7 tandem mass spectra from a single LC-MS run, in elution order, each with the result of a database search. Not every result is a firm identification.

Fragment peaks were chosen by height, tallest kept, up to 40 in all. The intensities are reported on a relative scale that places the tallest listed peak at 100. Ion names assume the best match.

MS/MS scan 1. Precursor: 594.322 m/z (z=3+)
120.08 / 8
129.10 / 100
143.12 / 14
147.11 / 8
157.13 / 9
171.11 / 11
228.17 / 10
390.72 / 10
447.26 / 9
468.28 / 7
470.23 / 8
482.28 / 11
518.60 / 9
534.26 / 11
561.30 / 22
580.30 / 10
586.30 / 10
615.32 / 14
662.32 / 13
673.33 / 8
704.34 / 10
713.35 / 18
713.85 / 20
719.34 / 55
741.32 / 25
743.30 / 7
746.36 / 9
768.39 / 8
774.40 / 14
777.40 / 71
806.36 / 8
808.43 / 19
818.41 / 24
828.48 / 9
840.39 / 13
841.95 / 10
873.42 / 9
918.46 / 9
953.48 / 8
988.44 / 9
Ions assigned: none made
Possible sequences: none found

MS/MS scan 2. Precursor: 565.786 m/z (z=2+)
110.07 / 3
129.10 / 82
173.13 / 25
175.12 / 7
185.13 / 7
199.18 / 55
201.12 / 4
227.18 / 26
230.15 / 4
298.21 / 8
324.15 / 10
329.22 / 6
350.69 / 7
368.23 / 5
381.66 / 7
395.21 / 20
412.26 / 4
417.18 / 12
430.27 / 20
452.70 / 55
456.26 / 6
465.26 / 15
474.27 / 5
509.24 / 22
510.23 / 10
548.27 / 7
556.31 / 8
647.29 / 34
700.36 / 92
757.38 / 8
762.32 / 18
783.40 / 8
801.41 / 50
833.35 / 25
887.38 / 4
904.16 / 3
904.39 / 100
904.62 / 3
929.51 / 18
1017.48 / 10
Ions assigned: none made
Possible sequences: not identified

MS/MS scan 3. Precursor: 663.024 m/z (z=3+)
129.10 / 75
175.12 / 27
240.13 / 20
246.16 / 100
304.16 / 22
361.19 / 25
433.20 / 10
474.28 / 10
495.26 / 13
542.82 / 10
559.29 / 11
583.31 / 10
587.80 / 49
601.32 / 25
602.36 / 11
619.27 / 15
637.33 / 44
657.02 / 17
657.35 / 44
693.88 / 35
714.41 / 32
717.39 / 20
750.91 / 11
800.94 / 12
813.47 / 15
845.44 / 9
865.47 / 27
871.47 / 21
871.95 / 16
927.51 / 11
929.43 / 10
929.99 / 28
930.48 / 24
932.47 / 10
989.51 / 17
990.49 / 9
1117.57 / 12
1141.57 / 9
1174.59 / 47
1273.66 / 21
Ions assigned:
y1: 175.12
y2: 246.16
y3: 361.19
y4: 474.28
y5: 602.36
y6: 717.39
y7: 845.44
y8: 932.47
y9: 989.51
y9++: 495.26
y11: 1117.57
y11++: 559.29
y12: 1174.59
y12++: 587.80
y13: 1273.66
y13++: 637.33
y14++: 693.88
y16++: 800.94
y17++: 865.47
y18++: 929.99
b5: 601.32
b6: 714.41
b7: 813.47
b9: 927.51
b17++: 871.47
b2-H2O: 240.13
b5-H2O: 583.31
parent-H2O+++: 657.02
parent-NH3+++: 657.35
Possible sequences:
  KEETIIVGGAGSQDKIN(deam)AR 0.99
Modifications: deamidation on N17
Order not fixed by the main ion series: T4-I5

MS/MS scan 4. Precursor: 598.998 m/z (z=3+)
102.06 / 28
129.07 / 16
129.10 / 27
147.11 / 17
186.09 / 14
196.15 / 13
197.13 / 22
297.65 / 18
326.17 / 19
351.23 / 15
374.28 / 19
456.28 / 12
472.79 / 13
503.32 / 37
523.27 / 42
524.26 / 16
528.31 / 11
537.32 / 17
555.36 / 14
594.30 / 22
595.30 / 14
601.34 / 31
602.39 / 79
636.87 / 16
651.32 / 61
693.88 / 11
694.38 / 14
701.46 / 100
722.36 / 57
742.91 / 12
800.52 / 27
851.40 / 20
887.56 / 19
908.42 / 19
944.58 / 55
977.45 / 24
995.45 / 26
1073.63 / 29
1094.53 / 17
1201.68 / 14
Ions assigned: none made
Possible sequences: unknown

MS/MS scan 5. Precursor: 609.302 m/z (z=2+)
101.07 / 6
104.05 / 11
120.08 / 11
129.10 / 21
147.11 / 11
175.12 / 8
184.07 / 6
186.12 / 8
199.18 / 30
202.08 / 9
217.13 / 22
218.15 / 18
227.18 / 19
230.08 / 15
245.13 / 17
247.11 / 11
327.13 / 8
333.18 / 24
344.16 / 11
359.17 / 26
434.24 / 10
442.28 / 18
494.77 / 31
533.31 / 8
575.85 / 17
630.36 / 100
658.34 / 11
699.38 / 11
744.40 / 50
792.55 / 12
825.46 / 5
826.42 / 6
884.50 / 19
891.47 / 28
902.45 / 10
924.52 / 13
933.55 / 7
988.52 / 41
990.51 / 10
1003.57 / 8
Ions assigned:
y1: 175.12
y4: 434.24
y5: 533.31
y6: 630.36
y7: 744.40
y8: 891.47
y9: 988.52
y9++: 494.77
b2: 230.08
b3: 327.13
a2: 202.08
internal-PF-CO: 217.13
internal-PF: 245.13
internal-PFN: 359.17
immonium F: 120.08
Possible sequences:
  NDPFNPVATSR 0.99
Modifications: none
From protein: 4Fe-4S dicluster domain-containing protein (SAMN02745219_03545, A0A1M6MWH4)
Position in protein: 384-394
Order not fixed by the main ion series: N1-D2, A8-S10

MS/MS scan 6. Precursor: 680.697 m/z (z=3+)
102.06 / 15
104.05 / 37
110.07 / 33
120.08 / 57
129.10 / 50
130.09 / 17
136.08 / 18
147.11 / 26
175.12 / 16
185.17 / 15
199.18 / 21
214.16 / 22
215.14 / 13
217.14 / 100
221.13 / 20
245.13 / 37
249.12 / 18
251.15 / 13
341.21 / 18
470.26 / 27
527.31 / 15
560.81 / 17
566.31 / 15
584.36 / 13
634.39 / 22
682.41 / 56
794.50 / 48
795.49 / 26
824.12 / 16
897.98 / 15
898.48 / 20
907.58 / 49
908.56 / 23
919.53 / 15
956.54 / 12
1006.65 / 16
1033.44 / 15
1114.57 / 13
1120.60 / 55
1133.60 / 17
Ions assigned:
y1: 147.11
y5: 584.36
y6++: 341.21
y7: 794.50
y8: 907.58
y9: 1006.65
y16++: 897.98
b2: 245.13
b9: 1033.44
y1-H2O: 129.10
y1-NH3: 130.09
a2: 217.14
immonium E: 102.06
immonium M: 104.05
y16++ isotope: 898.48
Possible sequences:
  MLMEDLGNEVILPPRPSK as its M+1 isotope 0.90
Modifications: none
From protein: Predicted nucleotide-binding protein, sugar kinase/HSP70/actin superfamily (SAMN02745219_03171, A0A1M6LKE8)
Position in protein: 18-35
Order not fixed by the main ion series: M1-L2, M3-E9, P14-S17

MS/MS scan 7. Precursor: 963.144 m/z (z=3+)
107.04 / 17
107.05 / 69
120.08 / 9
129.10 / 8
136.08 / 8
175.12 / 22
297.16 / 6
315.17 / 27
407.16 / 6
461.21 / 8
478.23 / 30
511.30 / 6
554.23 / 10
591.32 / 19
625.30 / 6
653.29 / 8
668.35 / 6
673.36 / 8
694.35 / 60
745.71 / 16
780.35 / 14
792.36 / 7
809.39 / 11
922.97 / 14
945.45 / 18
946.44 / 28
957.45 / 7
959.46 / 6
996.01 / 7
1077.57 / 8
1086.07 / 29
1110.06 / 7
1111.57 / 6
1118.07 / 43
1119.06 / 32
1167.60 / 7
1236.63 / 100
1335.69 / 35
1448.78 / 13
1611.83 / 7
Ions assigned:
y5: 694.35
y18++: 996.01
y20++: 1118.07
y21++: 1167.60
b4: 407.16
b5: 554.23
b6: 653.29
y1-H2O: 129.10
y16-H2O++: 922.97
y20-CH4SO++: 1086.07
a6: 625.30
parent-NH3+++: 957.45
immonium F: 120.08
immonium Y: 136.08
Possible sequences:
  GYADFVPM(ox)GASTIPLRGSEDIM(ox)WTIK 0.15
  GYADFVPM(ox)GASTIPLRGSEDIMW(ox)TIK 0.15
The doubt is over which residue is modified.

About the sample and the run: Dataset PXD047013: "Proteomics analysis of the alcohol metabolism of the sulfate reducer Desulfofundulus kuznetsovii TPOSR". Taxonomy: Desulfofundulus sp. TPOSR. The sample: strain: TPOSR (DSM 110707); genome: GCF_011393055.1; material: cells; treatment: lactate (20 mM) as electron donor; time: mid-exponential phase. The protease used was trypsin. The instrument was Orbitrap Exploris 480, and the fragmentation method was HCD.